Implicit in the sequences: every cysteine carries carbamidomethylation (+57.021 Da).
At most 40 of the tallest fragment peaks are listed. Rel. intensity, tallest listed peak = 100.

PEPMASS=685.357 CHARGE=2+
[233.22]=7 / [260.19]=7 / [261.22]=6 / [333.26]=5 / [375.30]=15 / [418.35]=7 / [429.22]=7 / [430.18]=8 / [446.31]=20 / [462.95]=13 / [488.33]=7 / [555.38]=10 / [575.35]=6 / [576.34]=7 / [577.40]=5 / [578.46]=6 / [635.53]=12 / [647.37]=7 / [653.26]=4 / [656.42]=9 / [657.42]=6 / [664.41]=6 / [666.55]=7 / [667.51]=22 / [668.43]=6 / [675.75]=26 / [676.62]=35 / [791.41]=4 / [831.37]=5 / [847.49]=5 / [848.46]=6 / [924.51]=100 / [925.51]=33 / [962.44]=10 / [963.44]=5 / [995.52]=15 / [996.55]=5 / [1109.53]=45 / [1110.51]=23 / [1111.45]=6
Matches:
1. FINAPYSSTITR (confidence 0.90)
Mods: none
Chemical formula: C62H96N16O19
Matched intensity: 67%
Bond coverage: 5 of 11
Observed mass: 1368.699 Da
Order not shown by the fragments: F1-I2, P5-Y6, S8-R12
Peak identities:
- y5, 577.40
- y6, 664.41
- y8, 924.51
- y8²⁺, 462.95
- y9, 995.52
- y10, 1109.53
- y10²⁺, 555.38
- b2, 261.22
- b3, 375.30
- b4, 446.31
- y6-NH3, 647.37
- b4-NH3, 429.22
- a2, 233.22
- a4, 418.35
- parent-H2O²⁺, 676.62
- y8 M+1, 925.51
- y9 M+1, 996.55
- y10 M+1, 1110.51

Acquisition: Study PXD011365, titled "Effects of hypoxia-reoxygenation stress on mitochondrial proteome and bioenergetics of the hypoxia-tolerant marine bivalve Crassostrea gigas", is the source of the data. The sample analysed here came from Magallana gigas. Conditions of this sample: material: gill mitochondria; extract: phosphoprotein-enriched mitochondrial proteins. Digestion protease: trypsin. Fragments were measured at unit resolution, so match them within 0.5 m/z.